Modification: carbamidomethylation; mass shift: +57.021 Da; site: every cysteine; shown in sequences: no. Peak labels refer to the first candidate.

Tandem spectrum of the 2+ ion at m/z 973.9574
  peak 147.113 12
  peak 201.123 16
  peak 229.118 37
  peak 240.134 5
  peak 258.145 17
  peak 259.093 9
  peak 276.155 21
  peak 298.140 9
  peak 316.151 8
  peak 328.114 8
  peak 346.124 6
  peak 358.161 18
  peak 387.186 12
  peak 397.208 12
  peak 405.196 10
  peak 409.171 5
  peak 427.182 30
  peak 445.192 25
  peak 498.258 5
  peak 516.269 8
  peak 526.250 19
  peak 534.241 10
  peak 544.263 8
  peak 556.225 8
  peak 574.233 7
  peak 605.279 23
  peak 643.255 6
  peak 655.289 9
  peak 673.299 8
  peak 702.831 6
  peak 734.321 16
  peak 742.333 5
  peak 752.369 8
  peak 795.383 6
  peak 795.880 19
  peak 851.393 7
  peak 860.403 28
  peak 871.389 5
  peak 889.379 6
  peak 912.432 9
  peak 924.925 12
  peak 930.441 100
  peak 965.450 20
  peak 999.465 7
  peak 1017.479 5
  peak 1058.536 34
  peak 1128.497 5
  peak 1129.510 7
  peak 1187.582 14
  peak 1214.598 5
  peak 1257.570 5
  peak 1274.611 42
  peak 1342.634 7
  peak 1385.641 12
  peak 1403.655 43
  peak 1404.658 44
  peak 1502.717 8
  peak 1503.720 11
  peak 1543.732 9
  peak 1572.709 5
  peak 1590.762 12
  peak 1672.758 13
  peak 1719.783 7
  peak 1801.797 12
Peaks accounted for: y8 at 930.44 | y12 M+1 at 1404.66 | y12 at 1403.66 | y11 at 1274.61 | b2 at 229.12 | y9 at 1058.54 | b4-H2O at 427.18 | b4 at 445.19 | y5 at 605.28 | y2 at 276.16 | precursor-NH3²⁺ at 965.45 | b5-H2O at 526.25 | b3 at 358.16 | y2-H2O at 258.15 | y6 at 734.32 | a2 at 201.12 | y10 at 1187.58 | PVEA internal at 397.21 | y3-H2O at 387.19 | y1 at 147.11 | y12-H2O at 1385.64 | y13 M+1 at 1503.72 | y4 at 534.24 | y3 at 405.20 | y8-H2O at 912.43 | ESV-H2O internal at 298.14 | b6-H2O at 655.29 | EE internal at 259.09 | b6 at 673.30 | EES-H2O internal at 328.11 | y13 at 1502.72 | a5 at 516.27 | b5 at 544.26 | ESV internal at 316.15 | b9-H2O at 999.47 | y15-NH3²⁺ at 851.39 | b12 at 1342.63 | b8 at 889.38 | y14²⁺ at 795.38 | EES internal at 346.12 | b9 at 1017.48 | b7-H2O at 742.33
Candidate sequences:
1. VEESVESEKPVEAEEEK (confidence 0.99)
Formula: C81H131N19O36 | Theoretical neutral mass: 1945.9004 Da | Mass error: -0.1 ppm | Share of listed intensity explained: 79% | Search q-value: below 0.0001 | Species: Sordaria macrospora | Order taken from the database: V1-E2, P10-V11

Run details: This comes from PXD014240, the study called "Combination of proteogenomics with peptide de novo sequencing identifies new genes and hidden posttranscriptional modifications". The sample was taken from Sordaria macrospora. Experimental condition: strain: R19027 (wild type); genotype: wild type; genome: PRJNA391581; material: mycelium; time: 7 days; medium: BMM liquid medium; method: trypsin digestion, pH 8. Digested with trypsin.